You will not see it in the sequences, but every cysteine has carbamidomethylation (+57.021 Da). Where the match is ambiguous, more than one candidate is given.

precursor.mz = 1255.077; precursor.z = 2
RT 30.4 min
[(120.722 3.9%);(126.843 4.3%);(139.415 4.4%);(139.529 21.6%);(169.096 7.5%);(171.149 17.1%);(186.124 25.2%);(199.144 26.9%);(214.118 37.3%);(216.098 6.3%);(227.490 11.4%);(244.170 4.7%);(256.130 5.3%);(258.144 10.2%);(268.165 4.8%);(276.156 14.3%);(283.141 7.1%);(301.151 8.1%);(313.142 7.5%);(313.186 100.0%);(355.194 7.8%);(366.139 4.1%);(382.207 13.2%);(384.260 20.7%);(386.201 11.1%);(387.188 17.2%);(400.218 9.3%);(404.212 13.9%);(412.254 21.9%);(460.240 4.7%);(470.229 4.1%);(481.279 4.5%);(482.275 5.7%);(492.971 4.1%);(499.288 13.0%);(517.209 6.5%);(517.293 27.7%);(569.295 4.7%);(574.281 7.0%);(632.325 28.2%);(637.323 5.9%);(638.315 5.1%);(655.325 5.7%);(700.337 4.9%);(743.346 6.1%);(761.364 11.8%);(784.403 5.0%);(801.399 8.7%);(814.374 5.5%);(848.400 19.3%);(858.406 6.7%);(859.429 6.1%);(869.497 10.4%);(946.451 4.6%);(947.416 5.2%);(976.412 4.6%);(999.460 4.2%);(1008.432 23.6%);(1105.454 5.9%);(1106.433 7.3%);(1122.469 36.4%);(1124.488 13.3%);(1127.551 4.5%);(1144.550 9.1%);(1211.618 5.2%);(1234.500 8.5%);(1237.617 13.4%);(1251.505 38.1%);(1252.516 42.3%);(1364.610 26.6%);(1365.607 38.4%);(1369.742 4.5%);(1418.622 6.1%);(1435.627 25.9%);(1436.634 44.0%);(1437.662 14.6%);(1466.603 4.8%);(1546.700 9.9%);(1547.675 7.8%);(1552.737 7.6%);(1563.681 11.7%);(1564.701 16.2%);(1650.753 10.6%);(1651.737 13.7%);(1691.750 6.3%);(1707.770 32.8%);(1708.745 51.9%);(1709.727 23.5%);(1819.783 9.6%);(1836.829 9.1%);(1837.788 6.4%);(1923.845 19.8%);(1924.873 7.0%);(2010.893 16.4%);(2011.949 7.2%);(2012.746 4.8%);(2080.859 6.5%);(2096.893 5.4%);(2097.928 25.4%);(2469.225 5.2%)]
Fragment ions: y2 +EK (276.156), y3 +Q (404.212), y4 +L (517.293), y5 +D (632.325), y6 +E (761.364), y7 +S (848.400), y8 +C (1008.432), y9 +N (1122.469), y10 +E (1251.505), y11 +L (1364.610), y12 +A (1435.627), y13 +Q (1563.681), y14 +S (1650.753), y15 +G (1707.770), y19 (2096.893), b2 +VV (199.144), b3 +N (313.186), b4 +V (412.254), b5 +S (499.288), b8 +SSQ (801.399), b12 (1144.550), y2-18 (258.144), y3-18 (386.201), y3-17 (387.188), y6-18 (743.346), y9-17 (1105.454), y10-17 (1234.500), y12-17 (1418.622), b5-18 (481.279), b6-17 (569.295), b12-17 (1127.551), a2 (171.149), a4 (384.260), int VN-28 (186.124), int VN (214.118), int SQ (216.098), int NVS-18 (283.141), int NVS (301.151), int VNVS (400.218), int LENC (517.209), y10 M+1 (1252.516), y11 M+1 (1365.607), y12 M+1 (1436.634)
Likeliest peptide: VVNVSSSQGSQALENCSEDLQEK with an M+1 precursor
Match confidence: low
Runners-up: VVNVSSSQGSQ(+0.98)ALENCSEDLQEK - very low; VVNVSSSQGSQALEN(+0.98)CSEDLQEK - very low

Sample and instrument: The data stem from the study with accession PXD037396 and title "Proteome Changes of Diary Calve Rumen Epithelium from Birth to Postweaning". This one is from Bos taurus. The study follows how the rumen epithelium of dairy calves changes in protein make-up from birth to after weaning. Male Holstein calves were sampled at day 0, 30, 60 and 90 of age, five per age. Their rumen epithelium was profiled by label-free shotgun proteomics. Recorded for this sample: strain: Holstein; material: rumen epithelium. Proteins were cut into peptides with trypsin. Instrument used: Q Exactive HF. Fragmentation used: HCD.